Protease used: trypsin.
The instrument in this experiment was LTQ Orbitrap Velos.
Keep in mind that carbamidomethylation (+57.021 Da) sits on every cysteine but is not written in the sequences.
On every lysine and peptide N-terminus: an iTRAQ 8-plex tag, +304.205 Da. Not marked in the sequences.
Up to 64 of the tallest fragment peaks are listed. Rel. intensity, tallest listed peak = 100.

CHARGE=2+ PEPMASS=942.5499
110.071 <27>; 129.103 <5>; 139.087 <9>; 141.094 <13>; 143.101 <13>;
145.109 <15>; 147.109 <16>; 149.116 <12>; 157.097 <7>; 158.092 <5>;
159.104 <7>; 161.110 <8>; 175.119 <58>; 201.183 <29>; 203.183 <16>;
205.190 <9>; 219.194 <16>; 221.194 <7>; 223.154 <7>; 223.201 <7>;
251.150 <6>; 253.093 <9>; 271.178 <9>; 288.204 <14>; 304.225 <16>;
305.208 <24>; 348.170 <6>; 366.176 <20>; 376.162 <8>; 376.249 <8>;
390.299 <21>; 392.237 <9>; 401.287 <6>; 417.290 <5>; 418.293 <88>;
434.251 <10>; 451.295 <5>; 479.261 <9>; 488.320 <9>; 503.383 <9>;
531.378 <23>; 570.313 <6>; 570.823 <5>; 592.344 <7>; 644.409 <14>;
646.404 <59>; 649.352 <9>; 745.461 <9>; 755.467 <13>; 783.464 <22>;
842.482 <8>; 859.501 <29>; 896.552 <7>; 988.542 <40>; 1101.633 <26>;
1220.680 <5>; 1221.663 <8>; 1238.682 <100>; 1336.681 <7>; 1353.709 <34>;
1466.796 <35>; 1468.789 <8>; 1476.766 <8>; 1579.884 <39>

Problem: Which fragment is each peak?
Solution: 110.07 -> H immonium, 129.10 -> internal-GV-CO, 157.10 -> internal-GV, 158.09 -> y1-NH3, 175.12 -> y1, 223.15 -> internal-HI-CO, 251.15 -> internal-HI, 253.09 -> internal-DH, 271.18 -> y2-NH3, 288.20 -> y2, 366.18 -> internal-LDH, 390.30 -> a1, 401.29 -> y3, 418.29 -> b1, 479.26 -> internal-LDHI, 488.32 -> y4, 503.38 -> a2, 531.38 -> b2, 570.31 -> b7++, 644.41 -> y6, 646.40 -> b3, 649.35 -> b9++, 745.46 -> y7, 755.47 -> a4, 783.46 -> b4, 842.48 -> y8-NH3, 859.50 -> y8, 896.55 -> b5, 988.54 -> y9, 1101.63 -> y10, 1220.68 -> y11-H2O, 1221.66 -> y11-NH3, 1238.68 -> y11, 1336.68 -> y12-NH3, 1353.71 -> y12, 1466.80 -> y13, 1579.88 -> b12-NH3

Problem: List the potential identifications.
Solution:
* LLDHIENTGVSLIR (confidence 99%)

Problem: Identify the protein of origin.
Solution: Chaperonin GroEL, chloroplastic (groEL, A0T0H6), residues 61 to 74.